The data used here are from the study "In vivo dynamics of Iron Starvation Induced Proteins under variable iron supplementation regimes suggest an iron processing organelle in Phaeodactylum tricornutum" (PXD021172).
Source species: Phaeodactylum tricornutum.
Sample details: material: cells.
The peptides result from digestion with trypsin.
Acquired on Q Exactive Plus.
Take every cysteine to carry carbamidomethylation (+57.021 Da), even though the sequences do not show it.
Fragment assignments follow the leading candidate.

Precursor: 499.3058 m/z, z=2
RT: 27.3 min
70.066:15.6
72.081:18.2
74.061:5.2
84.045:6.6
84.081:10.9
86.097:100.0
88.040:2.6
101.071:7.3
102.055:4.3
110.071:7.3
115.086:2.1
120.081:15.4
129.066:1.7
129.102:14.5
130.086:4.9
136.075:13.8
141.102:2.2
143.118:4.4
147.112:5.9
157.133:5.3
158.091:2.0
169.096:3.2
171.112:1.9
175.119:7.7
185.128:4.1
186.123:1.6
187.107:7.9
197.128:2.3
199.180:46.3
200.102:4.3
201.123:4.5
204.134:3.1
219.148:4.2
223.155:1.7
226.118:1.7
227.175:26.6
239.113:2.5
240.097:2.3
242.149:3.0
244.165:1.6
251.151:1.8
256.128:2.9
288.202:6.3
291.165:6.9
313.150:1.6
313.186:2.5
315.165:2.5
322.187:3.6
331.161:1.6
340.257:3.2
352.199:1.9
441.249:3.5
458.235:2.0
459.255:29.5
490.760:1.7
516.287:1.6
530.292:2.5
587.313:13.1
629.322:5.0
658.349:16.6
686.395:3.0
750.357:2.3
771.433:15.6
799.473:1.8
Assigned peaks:
y1	147.112
y2	204.134
y3	291.165
y5	459.255
y6	530.292
y7	587.313
y8	658.349
y9	771.433
b2	227.175
b3	340.257
y1-H2O	129.102
y1-NH3	130.086
y2-H2O	186.123
y2-NH3	187.107
a2	199.180
AG-CO internal	101.071
AG internal	129.066
AP-CO internal	141.102
IA-CO internal	157.133
AP internal	169.096
IA internal	185.128
AGA internal	200.102
GAP internal	226.118
IAG internal	242.149
PAS internal	256.128
PASG internal	313.150
IAGA internal	313.186
immonium P	70.066
immonium K-NH3	84.081
immonium L/I	86.097
Candidates, best first:
#1 IIIAGAPASGK (confident)
Molecular formula: C45H80N12O13; Calculated mass: 996.5968 Da; Precursor error: +0.3 ppm; Bond coverage: 8 of 10; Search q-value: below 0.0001; Taxon: Phaeodactylum tricornutum